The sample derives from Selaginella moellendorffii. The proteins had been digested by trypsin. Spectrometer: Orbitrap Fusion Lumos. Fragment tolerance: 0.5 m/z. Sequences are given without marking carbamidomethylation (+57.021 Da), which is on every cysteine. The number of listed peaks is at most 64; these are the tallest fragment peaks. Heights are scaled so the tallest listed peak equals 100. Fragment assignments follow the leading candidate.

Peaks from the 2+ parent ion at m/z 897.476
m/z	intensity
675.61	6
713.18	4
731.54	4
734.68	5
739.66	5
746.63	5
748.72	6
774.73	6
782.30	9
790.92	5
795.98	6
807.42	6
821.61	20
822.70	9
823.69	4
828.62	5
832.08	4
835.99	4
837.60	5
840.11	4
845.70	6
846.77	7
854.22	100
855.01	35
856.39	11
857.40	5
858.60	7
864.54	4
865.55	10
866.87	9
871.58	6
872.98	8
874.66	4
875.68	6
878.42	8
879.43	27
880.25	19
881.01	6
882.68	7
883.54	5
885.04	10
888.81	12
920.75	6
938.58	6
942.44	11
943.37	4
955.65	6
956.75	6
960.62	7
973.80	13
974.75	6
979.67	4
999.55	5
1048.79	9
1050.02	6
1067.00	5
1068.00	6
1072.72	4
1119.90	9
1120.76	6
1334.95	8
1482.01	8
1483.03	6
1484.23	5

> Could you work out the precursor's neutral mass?
The m/z less the proton mass (1.00728), all multiplied by 2, is 1792.937 Da.

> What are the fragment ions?
y7: 734.68
y8 +S: 821.61
y9 +V: 920.75
y10 +Q: 1048.79
y11 +A: 1119.90
y13 +NT: 1334.95
y14 +F: 1482.01
b6: 675.61
b7 +A: 746.63
b8 +Q: 874.66
b9 +V: 973.80
y15-H2O 2+: 782.30
b9-H2O: 955.65
precursor-H2O 2+: 888.81
y8 13C: 822.70
b9 13C: 974.75
y11 13C: 1120.76
y14 13C: 1483.03

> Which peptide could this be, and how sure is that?
1. NVVFNTAQVSAQTSVTK (0.99)

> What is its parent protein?
Beta-galactosidase (SELMODRAFT_404798, D8QXE4), residues 434 to 450 (other genes whose proteins hold it: 1).

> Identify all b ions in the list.
b6, b7, b8 and b9.